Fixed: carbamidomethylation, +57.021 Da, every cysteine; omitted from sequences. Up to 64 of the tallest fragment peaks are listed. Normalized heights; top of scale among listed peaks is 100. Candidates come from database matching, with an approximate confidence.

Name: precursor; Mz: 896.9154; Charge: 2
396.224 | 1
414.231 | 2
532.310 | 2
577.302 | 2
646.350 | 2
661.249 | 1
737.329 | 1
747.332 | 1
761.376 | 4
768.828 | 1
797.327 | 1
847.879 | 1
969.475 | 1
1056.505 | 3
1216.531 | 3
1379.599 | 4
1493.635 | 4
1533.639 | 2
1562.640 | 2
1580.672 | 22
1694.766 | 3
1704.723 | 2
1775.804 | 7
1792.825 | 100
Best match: VISNYCSAHDNTGNLK, 99%
Mods: only the fixed ones
Formula: C74H117N23O27S
Matched intensity: 89%
Bonds covered: 10 of 15
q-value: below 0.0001
Neutral mass: 1791.816 Da
Stretches of unproven order: V1-I2, A8-H9, T12-N14, L15-K16
Fragment ions: 532.310 -> y_5, 646.350 -> y_6, 761.376 -> y_7, 969.475 -> y_9, 1056.505 -> y_10, 1216.531 -> y_11, 1379.599 -> y_12, 1493.635 -> y_13, 747.332 -> y_13^2+, 1580.672 -> y_14, 414.231 -> b_4, 577.302 -> b_5, 737.329 -> b_6, 1533.639 -> b_14, 396.224 -> b_4-H2O, 1792.825 -> p

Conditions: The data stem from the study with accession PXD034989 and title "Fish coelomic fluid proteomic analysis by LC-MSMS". Protein digestion was performed with trypsin. Data were collected on timsTOF Pro.